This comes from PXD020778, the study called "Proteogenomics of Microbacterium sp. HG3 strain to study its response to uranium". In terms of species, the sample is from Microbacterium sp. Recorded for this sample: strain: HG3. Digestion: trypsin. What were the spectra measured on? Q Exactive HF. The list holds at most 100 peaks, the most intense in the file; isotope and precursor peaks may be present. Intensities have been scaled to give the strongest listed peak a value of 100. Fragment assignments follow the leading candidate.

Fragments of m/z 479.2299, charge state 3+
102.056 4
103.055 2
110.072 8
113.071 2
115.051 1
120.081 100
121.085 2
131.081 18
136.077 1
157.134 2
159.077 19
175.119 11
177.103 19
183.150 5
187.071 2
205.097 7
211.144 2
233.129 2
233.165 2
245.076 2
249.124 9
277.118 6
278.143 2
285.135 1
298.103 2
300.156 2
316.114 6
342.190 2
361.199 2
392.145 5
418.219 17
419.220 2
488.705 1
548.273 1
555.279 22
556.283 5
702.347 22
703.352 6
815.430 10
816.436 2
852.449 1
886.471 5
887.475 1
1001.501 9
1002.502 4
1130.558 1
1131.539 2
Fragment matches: 102.056 imm. E, 110.072 imm. H, 120.081 imm. F, 121.085 imm. F isotope, 131.081 a(2), 159.077 b(2), 175.119 y(1), 177.103 internal GF-CO, 187.071 internal DA, 205.097 internal GF, 245.076 internal ED, 249.124 internal FE-CO, 277.118 internal FE, 278.143 y(4) 2+, 285.135 internal FH, 298.103 internal EDA-H2O, 300.156 internal DAL, 316.114 internal EDA, 361.199 y(2), 392.145 internal FED, 418.219 y(3), 419.220 y(3) isotope, 555.279 y(4), 556.283 y(4) isotope, 702.347 y(5), 703.352 y(5) isotope, 815.430 y(6), 816.436 y(6) isotope, 886.471 y(7), 887.475 y(7) isotope, 1001.501 y(8), 1002.502 y(8) isotope
Hits:
1. TGFEDALFHGWR (confidence 99%)
Mods: none
Bonds covered: 9 of 11
Order taken from the database: T1-G2, F3-E4